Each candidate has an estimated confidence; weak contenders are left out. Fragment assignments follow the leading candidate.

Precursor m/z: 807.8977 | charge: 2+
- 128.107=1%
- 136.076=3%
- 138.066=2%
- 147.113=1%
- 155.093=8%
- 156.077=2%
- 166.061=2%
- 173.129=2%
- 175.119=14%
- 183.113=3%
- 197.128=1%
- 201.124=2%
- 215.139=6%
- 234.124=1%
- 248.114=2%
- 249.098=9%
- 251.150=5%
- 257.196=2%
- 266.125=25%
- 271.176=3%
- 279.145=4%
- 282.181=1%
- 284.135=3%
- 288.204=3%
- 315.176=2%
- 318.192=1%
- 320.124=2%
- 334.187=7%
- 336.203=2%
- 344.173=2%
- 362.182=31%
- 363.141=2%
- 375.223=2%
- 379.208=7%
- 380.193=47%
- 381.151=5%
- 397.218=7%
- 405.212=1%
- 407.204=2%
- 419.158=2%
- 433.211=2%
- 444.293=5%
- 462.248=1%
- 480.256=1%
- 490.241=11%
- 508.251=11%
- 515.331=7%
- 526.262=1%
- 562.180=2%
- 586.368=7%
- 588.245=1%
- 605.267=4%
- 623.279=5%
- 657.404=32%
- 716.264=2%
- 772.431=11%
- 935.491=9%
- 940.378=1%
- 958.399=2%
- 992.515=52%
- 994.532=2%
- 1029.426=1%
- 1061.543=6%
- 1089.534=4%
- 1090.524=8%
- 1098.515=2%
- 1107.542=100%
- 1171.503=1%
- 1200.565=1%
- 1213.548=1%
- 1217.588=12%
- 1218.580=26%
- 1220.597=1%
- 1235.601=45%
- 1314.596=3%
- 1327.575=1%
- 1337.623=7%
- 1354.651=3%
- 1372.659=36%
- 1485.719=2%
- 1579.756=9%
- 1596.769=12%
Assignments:
175.119,y1
288.204,y2
444.293,y4
515.331,y5
586.368,y6
657.404,y7
772.431,y8
935.491,y9
992.515,y10
1107.542,y11
1235.601,y12
1372.659,y13
380.193,b3
508.251,b4
623.279,b5
958.399,b8
1029.426,b9
1171.503,b11
271.176,y2-NH3
1089.534,y11-H2O
1090.524,y11-NH3
1217.588,y12-H2O
1218.580,y12-NH3
1354.651,y13-H2O
362.182,b3-H2O
490.241,b4-H2O
605.267,b5-H2O
940.378,b8-H2O
215.139,a2
480.256,a4
251.150,int(IH)
266.125,int(HQ)
379.208,int(IHQ)
381.151,int(HQN[Deamidated])
136.076,imm. Y
Best match: EIHQN[Deamidated]GYDAAAGVIR 0.99
Modifications: deamidation on N5; Calculated monoisotopic mass: 1613.7798 Da; Explained intensity: 80%; Bonds covered: 12 of 14; Organism: Candidatus Methylomirabilis; Stretches of unproven order: E1-I2, G12-V13

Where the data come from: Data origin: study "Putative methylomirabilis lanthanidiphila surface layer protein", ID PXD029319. The origin of the sample is Candidatus Methylomirabilis lanthanidiphila. Sample conditions: material: enriched S-layer patches from bioreactor enrichment culture; medium: nitrite mineral medium with methane; extract: S-layer enrichment (SDS boiling, ultracentrifugation). The enzyme used for digestion was trypsin. Mass spectrometer: Q Exactive.